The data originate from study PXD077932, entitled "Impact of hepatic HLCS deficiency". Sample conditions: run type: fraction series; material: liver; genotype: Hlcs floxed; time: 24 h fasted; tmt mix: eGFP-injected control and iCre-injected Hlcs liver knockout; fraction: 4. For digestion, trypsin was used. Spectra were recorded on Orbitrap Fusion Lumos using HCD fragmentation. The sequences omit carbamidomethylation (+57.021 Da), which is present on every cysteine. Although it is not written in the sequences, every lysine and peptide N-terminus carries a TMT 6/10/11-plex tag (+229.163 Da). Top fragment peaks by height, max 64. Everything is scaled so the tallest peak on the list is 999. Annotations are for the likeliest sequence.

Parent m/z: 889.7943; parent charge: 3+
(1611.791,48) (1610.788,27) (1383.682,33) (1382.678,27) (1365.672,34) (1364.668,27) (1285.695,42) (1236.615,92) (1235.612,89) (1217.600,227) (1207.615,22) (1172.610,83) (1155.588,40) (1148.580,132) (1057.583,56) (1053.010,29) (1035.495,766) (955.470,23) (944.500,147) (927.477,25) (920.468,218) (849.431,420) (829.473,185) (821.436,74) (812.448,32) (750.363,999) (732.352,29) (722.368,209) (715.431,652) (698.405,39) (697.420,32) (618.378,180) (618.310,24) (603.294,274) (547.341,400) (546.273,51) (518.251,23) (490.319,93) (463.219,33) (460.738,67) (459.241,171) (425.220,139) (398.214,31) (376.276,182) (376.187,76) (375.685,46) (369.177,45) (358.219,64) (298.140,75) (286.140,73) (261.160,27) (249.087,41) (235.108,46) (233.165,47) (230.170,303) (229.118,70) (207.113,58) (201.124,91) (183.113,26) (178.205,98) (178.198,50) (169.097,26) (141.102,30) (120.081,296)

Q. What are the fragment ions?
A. {"y1 +K": 376.276, "y2 +N": 490.319, "y3 +G": 547.341, "y4 +A": 618.378, "y5 +P": 715.431, "y5(2+)": 358.219, "y6 +N": 829.473, "y7 +D": 944.500, "y8 +L": 1057.583, "y9 +D": 1172.610, "y10 +L": 1285.695, "b3 +GGD": 459.241, "b4 +S": 546.273, "b5 +G": 603.294, "b6 +F": 750.363, "b7 +V": 849.431, "b8 +A": 920.468, "b9 +D": 1035.495, "b10 +L": 1148.580, "b11 +S": 1235.612, "b12 +F": 1382.678, "b14 +LD": 1610.788, "y5-NH3": 698.405, "y6-NH3": 812.448, "y7-NH3": 927.477, "y9-NH3": 1155.588, "b6-H2O": 732.352, "b11-H2O": 1217.600, "b12-H2O": 1364.668, "a6": 722.368, "a7": 821.436, "a11": 1207.615, "int PA-CO": 141.102, "int PA": 169.097, "int LS-H2O": 183.113, "int LS": 201.124, "int SF-CO": 207.113, "int DL": 229.118, "int FL-CO": 233.165, "int SF": 235.108, "int FL": 261.160, "int VAD": 286.140, "int FLD": 376.187, "int DLSF": 463.219, "F immonium": 120.081, "intact tag": 230.170, "b11 13C": 1236.615, "b12-H2O 13C": 1365.672, "b12 13C": 1383.682, "b14 13C": 1611.791}

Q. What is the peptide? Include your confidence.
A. {"GGDSGFVADLSFLDLDNPAGNK": 0.99}

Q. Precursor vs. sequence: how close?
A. m/z calculated: 889.7937. Resulting error: +0.6 ppm.

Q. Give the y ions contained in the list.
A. y1, y2, y3, y4, y5, y6, y7, y8, y9 and y10.